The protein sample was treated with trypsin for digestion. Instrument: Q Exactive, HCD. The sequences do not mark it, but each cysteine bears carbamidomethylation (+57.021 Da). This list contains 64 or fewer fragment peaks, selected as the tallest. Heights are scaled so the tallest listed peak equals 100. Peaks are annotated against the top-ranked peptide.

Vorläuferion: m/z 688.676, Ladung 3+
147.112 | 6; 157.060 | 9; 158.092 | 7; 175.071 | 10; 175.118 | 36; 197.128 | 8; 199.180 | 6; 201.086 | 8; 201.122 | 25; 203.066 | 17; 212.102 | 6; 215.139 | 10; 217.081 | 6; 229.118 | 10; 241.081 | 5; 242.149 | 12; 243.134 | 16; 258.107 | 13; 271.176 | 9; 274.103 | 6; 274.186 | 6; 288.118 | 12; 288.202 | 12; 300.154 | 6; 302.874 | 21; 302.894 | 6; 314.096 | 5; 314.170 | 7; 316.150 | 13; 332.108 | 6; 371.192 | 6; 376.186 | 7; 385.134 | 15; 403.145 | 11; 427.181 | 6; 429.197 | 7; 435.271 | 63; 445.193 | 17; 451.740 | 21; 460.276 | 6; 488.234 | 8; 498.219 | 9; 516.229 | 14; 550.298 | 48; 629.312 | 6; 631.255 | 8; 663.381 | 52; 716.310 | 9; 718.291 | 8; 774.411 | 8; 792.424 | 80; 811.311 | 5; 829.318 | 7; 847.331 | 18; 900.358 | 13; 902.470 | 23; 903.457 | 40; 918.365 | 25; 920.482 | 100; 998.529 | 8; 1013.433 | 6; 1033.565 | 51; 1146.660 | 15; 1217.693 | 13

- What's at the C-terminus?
  R, arginine.

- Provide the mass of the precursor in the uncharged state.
  Applying (m/z − 1.00728) × 3 yields 2063.006 Da.

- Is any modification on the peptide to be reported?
  Yes, this peptide carries deamidation on N6.

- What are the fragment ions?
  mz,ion
175.118,y(1) +R
288.202,y(2) +L
435.271,y(3) +F
550.298,y(4) +D
663.381,y(5) +I
792.424,y(6) +E
920.482,y(7) +Q
1033.565,y(8) +I
1146.660,y(9) +L
1217.693,y(10) +A
203.066,b(2) +SD
316.150,b(3) +L
445.193,b(4) +E
516.229,b(5) +A
631.255,b(6) +N(+0.98)
718.291,b(7) +S
847.331,b(8) +E
918.365,b(9) +A
158.092,y(1)-NH3
271.176,y(2)-NH3
774.411,y(6)-H2O
902.470,y(7)-H2O
903.457,y(7)-NH3
451.740,y(7)-H2O++
427.181,b(4)-H2O
498.219,b(5)-H2O
829.318,b(8)-H2O
900.358,b(9)-H2O
1013.433,b(10)-H2O
175.071,a(2)
488.234,a(5)
201.086,internal EA
201.122,internal DL-CO
215.139,internal LE-CO
217.081,internal SE
229.118,internal DL
242.149,internal IQ
243.134,internal LE
258.107,internal QE
274.103,internal AN(+0.98)S
288.118,internal SEA
314.096,internal N(+0.98)SE-H2O
314.170,internal LEA
332.108,internal N(+0.98)SE
371.192,internal IQE
376.186,internal IDF
403.145,internal EAN(+0.98)S
429.197,internal DLEA

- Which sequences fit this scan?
  SDLEAN(+0.98)SEALIQEIDFLR, very high

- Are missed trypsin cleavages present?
  No site was missed.

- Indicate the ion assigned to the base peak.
  The signal at m/z 920.482 is annotated y(7): the last 7 residues (QEIDFLR), charge 1+.

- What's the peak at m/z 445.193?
  The ion b(4) accounts for m/z 445.193: the first 4 residues (SDLE), charge 1+.

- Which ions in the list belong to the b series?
  b2, b3, b4, b5, b6, b7, b8 and b9.